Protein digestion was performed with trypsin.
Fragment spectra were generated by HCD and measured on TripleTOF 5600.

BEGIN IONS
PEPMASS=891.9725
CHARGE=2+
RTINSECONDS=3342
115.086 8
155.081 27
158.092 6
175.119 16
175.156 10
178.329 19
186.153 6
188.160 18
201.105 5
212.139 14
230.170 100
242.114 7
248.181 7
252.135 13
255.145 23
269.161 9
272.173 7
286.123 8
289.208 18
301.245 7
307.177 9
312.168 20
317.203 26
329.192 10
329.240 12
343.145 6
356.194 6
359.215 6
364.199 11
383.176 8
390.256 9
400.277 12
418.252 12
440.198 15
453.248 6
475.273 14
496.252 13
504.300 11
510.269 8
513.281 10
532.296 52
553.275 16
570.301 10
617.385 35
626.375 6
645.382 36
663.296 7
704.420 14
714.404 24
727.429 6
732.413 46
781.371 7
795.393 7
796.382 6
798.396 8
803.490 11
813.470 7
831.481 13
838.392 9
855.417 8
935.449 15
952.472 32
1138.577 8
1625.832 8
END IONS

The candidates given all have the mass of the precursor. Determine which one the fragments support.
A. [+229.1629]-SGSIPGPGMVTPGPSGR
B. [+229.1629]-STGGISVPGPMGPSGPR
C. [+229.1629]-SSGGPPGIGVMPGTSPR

Option B.

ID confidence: confident, 99%
Assignments: 175.119 (y1), 272.173 (y2), 329.192 (y3), 513.281 (y5), 570.301 (y6), 798.396 (y8), 855.417 (y9), 952.472 (y10), 1138.577 (y12), 317.203 (b1), 418.252 (b2), 475.273 (b3), 532.296 (b4), 645.382 (b5), 732.413 (b6), 831.481 (b7), 158.092 (y1-NH3), 255.145 (y2-NH3), 312.168 (y3-NH3), 496.252 (y5-NH3), 553.275 (y6-NH3), 781.371 (y8-NH3), 838.392 (y9-NH3), 935.449 (y10-NH3), 714.404 (b6-H2O), 813.470 (b7-H2O), 289.208 (a1), 390.256 (a2), 504.300 (a4), 617.385 (a5), 704.420 (a6), 803.490 (a7), 155.081 (internal-PG), 242.114 (internal-GPS), 252.135 (internal-PGP), 286.123 (internal-GPM), 343.145 (internal-GPMG), 383.176 (internal-PGPM), 440.198 (internal-PGPMG), 230.170 (tag ion)